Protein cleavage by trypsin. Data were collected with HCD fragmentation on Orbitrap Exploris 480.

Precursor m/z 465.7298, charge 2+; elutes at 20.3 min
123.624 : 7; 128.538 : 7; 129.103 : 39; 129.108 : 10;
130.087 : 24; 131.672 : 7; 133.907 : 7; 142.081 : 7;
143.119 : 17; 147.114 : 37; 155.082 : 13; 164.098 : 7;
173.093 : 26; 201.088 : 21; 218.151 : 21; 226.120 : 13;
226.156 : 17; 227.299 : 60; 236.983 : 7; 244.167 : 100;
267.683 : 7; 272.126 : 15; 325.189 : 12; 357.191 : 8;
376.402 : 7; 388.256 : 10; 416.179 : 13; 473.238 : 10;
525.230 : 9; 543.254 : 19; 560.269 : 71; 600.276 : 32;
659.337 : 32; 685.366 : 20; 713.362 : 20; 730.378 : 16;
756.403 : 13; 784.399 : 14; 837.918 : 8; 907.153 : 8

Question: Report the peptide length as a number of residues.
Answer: It has 9 residues.

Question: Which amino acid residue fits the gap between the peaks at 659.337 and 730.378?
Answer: The distance between the peaks is 71.041, which fits the residue mass of alanine (A), 71.037.

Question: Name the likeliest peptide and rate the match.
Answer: EAAVSNDPK - almost certain

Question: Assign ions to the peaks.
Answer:
m/z 147.11: y1
m/z 244.17: y2
m/z 473.24: y4
m/z 560.27: y5
m/z 659.34: y6
m/z 730.38: y7
m/z 201.09: b2
m/z 272.13: b3
m/z 129.10: y1-H2O
m/z 130.09: y1-NH3
m/z 226.16: y2-H2O
m/z 173.09: a2
m/z 416.18: int VSND

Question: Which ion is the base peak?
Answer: The ion y2 accounts for m/z 244.167: the last 2 residues (PK), charge 1+.